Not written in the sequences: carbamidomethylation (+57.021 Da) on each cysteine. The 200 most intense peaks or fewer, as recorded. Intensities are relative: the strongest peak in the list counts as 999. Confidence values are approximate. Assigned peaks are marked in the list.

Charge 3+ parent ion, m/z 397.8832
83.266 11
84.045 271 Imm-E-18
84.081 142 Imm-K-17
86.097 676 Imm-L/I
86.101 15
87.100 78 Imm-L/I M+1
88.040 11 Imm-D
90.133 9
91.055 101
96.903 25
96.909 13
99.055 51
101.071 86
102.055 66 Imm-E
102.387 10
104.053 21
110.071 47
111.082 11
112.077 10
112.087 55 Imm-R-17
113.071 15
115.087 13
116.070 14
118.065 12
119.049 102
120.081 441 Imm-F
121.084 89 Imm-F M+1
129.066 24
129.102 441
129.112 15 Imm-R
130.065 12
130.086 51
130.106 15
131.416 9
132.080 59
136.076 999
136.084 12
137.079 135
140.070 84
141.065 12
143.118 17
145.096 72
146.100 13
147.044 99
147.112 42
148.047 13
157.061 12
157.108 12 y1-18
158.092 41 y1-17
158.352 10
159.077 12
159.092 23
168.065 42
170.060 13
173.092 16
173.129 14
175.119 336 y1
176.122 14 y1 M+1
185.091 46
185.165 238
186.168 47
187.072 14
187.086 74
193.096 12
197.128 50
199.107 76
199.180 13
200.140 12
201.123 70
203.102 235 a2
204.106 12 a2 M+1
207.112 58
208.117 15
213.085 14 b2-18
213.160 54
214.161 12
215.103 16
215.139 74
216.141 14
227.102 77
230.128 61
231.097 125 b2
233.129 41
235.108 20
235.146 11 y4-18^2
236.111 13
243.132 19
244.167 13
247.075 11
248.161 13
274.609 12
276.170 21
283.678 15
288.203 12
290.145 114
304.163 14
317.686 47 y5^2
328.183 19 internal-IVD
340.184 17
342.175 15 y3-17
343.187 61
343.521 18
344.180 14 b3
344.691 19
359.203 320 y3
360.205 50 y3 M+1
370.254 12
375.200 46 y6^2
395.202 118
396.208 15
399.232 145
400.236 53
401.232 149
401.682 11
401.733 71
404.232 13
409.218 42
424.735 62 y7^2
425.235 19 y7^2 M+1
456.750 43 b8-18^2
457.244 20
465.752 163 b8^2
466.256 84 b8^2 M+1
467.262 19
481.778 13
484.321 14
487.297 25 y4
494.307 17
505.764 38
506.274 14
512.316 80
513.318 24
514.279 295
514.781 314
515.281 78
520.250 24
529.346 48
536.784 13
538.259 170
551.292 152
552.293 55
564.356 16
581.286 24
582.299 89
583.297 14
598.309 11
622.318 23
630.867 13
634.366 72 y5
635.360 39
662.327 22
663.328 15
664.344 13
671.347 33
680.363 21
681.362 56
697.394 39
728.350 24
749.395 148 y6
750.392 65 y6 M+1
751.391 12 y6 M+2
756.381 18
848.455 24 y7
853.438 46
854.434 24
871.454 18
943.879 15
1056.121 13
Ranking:
- TEIVDFKPSR - firm, 99%
Modified residues: none; Formula: C53H86N14O17; Calculated mass: 1190.6295 Da; Error: -1.5 ppm; Intensity explained: 36%; Cleavages seen: 8 of 9; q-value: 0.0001; Stretches of unproven order: T1-E2

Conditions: Recorded for this sample: organism: cyanobacterial consortium (Candidatus Phormidium alkaliphilum with heterotrophic bacteria); material: cell pellet; treatment: 13C-bicarbonate (2% 13C); setting: stirred photobioreactor, 16:8 h light:dark. Protein cleavage by trypsin. For these measurements the instrument was Q Exactive and fragmentation was done by HCD.